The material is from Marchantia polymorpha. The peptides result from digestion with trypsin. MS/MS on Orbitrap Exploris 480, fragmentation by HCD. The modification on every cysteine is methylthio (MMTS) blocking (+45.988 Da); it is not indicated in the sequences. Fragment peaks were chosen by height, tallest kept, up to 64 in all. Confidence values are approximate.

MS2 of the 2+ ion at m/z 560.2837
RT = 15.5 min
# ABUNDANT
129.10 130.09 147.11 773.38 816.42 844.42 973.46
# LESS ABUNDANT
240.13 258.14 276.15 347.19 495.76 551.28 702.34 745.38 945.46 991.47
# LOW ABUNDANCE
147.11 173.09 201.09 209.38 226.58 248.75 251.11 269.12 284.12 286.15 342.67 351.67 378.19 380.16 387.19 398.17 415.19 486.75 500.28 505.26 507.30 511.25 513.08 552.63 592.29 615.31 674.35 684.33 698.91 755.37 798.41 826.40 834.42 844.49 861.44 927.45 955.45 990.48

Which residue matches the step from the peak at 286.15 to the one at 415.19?
Spacing 129.04 -> glutamate (E), residue mass 129.04.

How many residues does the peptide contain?
10 residues long.

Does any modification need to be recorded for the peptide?
None to report.

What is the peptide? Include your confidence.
{"EREISSAAEK": "99%"}

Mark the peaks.
129.10: y1-18, 130.09: y1-17, 147.11: y1, 173.09: int(AE-28), 201.09: int(AE), 258.14: y2-18, 269.12: b2-17, 276.15: y2, 286.15: b2, 342.67: b6-18(2+), 347.19: y3, 351.67: b6(2+), 378.19: b7-18(2+), 387.19: b7(2+), 398.17: b3-17, 415.19: b3, 495.76: y9(2+), 505.26: y5, 511.25: b4-17, 551.28: p-18(2+), 592.29: y6, 615.31: b5, 674.35: a6, 684.33: b6-18, 702.34: b6, 745.38: a7, 755.37: b7-18, 773.38: b7, 816.42: a8, 826.40: b8-18, 834.42: y8, 844.42: b8, 945.46: a9, 955.45: b9-18, 973.46: b9

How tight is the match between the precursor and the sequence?
From the calculated m/z, 560.2857, an error of -3.5 ppm follows.